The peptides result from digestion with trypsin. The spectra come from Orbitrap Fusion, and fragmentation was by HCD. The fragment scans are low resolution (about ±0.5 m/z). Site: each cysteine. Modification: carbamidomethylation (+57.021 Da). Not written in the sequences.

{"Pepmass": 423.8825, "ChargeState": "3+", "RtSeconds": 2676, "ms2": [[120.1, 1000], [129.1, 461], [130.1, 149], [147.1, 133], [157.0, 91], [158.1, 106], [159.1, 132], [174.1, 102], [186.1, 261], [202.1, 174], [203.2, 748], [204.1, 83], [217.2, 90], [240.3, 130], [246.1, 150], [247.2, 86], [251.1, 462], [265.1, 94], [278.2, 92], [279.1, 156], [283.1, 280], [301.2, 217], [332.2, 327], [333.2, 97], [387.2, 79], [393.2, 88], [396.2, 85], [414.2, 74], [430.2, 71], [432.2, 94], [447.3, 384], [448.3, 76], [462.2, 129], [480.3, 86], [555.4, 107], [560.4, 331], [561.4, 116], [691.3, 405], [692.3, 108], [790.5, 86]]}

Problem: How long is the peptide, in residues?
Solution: 11 residues long.

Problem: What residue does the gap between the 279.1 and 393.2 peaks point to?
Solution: The gap equals 114.1 and corresponds to asparagine (N), which has a residue mass of 114.0.

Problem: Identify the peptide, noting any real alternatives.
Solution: FMNSVMLDGKK
Confidence in the match: confident, 99%

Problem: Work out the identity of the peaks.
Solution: immonium F at 120.1, a2 at 251.1, y1-H2O at 129.1, y6 at 691.3, y4 at 447.3, y5 at 560.4, y3 at 332.2, b2 at 279.1, y1 at 147.1, b4-H2O at 462.2, y5 13C at 561.4, b3 at 393.2, y7 at 790.5, b4 at 480.3, y7 2+ at 396.2, y4 13C at 448.3

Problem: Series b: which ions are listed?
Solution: b2, b3 and b4.

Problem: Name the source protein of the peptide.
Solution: 30S ribosomal protein S7 (rpsG, A0ABU5LVV9, Sphingomonas sanguinis), residues 26 to 36 (other genes whose proteins hold it: 1).

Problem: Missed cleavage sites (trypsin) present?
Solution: Missed sites: 1, after K10.